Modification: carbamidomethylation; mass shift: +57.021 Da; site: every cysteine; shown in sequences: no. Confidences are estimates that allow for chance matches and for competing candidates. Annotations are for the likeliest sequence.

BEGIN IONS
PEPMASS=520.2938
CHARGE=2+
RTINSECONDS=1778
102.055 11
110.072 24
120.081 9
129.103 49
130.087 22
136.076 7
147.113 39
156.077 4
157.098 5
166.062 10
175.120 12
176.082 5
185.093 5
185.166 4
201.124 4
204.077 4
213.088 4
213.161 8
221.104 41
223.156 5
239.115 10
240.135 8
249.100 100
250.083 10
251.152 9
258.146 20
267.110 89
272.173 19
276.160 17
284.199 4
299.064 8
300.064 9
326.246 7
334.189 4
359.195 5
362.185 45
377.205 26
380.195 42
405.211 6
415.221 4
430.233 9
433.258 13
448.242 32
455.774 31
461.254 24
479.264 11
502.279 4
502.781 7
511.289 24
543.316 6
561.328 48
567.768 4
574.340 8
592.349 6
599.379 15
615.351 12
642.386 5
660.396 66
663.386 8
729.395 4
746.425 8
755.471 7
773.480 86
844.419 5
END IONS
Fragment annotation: a1 102.06; imm(H) 110.07; y1-H2O 129.10; y1-NH3 130.09; y1 147.11; internal LV-CO 185.17; internal LV 213.16; internal HL-CO 223.16; a2 239.12; b4^2 240.14; b2-H2O 249.10; internal HL 251.15; y2-H2O 258.15; b2 267.11; y2 276.16; internal VLA 284.20; internal LVL 326.25; y3-H2O 359.20; b3-H2O 362.19; y3 377.21; b3 380.20; internal LATE 415.22; y4-H2O 430.23; y4 448.24; y8^2 455.77; b4-H2O 461.25; b4 479.26; precursor-H2O^2 511.29; y5-H2O 543.32; y5 561.33; b5-H2O 574.34; b5 592.35; y6-H2O 642.39; y6 660.40; b6 663.39; b7-H2O 746.43; y7-H2O 755.47; y7 773.48
Sequence: EHLVLATEK
Match probability: 0.99
Other candidates: nothing close
PTMs: none | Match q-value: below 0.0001 | Observed mass: 1038.573 Da

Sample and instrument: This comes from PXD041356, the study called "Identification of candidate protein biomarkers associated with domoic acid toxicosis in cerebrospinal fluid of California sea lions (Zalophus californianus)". The sample comes from Zalophus californianus. Recorded for this sample: material: cerebrospinal fluid; setting: stranded animals in rehabilitation, collected post-mortem. Digestion was done with trypsin. The instrument used was Orbitrap Fusion Lumos.